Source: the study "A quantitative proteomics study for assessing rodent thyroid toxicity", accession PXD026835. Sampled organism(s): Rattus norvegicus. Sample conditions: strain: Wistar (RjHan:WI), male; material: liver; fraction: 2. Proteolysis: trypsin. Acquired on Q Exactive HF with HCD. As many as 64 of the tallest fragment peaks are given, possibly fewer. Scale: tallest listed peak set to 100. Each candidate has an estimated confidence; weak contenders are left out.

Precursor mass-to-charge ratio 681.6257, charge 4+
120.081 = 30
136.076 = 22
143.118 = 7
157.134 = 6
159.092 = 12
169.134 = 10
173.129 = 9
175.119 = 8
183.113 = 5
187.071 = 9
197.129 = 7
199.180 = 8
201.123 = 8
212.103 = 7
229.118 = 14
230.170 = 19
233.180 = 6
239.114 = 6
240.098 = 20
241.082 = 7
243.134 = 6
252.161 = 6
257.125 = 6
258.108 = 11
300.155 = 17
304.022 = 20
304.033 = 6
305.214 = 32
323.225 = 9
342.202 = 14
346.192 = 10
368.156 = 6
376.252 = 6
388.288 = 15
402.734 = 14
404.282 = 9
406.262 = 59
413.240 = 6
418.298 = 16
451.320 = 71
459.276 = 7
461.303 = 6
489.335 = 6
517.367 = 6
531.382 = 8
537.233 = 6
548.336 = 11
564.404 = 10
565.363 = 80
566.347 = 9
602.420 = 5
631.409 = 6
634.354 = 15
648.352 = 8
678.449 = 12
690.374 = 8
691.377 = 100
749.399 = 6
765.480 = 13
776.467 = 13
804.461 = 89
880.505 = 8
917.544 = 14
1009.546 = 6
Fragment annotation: int SI-CO = 173.129 | int SI-H2O = 183.113 | int DA = 187.071 | int SI = 201.123 | int LD = 229.118 | int EQ-H2O = 240.098 | int LE = 243.134 | int QQ = 257.125 | int EQ = 258.108 | int LDA = 300.155 | whole tag = 305.214 | int ILD = 342.202 | b1+ = 406.262 | int ILDA = 413.240 | y1+ = 451.320 | y2-NH3+ = 548.336 | y2+ = 565.363 | b3+ = 634.354 | y3+ = 678.449 | b4+ = 691.377 | y4+ = 765.480 | a5+ = 776.467 | b5+ = 804.461 | y5+ = 880.505 | b6+ = 917.544 | y6+ = 1009.546
Proposed peptide: [TMTpro]-TPMGIILDALEQQEDSINK[TMTpro] (confidence 0.99)
Modifications: a TMTpro tag on the N-terminus and a TMTpro tag on K19; Molecular formula: C106[13C]14H201N25[15N]4O39S; Calculated mass: 2722.4708 Da; Cleavages seen: 11 of 18; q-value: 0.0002; Protein match: PRA1 family protein 3 (Arl6ip5, Q9ES40); Residues: 160-178; Taxon: Rattus norvegicus; Precursor neutral mass: 2722.474 Da; Residues the ladder does not order: P2-M3, L7-Q13